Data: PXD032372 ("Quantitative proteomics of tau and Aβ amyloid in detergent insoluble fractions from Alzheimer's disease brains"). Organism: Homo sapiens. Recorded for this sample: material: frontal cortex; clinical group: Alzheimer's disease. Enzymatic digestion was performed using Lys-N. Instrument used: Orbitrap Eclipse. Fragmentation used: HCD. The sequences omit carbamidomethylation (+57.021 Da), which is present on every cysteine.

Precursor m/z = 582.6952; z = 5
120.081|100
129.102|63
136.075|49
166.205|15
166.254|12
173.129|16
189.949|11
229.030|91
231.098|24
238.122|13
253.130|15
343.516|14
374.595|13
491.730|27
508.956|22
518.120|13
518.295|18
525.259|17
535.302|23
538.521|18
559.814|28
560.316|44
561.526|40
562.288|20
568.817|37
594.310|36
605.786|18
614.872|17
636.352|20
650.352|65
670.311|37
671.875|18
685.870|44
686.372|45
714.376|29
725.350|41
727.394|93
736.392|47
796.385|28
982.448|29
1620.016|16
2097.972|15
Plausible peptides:
- KRSRGFGFVTYATVEEVDAAMNARPH | high, 90%
PTMs: none | Calculated mass: 2908.4402 Da | Backbone bonds with an ion: 12 of 25
Peak assignments:
- immonium F, 120.081
- immonium Y, 136.075
- y2, 253.130
- y9++, 491.730
- b9++, 518.295
- b10-H2O++, 559.814
- b10++, 568.817
- y5, 594.310
- y11++, 605.786
- b11++, 650.352
- y12++, 670.311
- b12++, 685.870
- b12++ 13C, 686.372
- y6, 725.350
- b13-H2O++, 727.394
- b13++, 736.392
- y7, 796.385
- y9, 982.448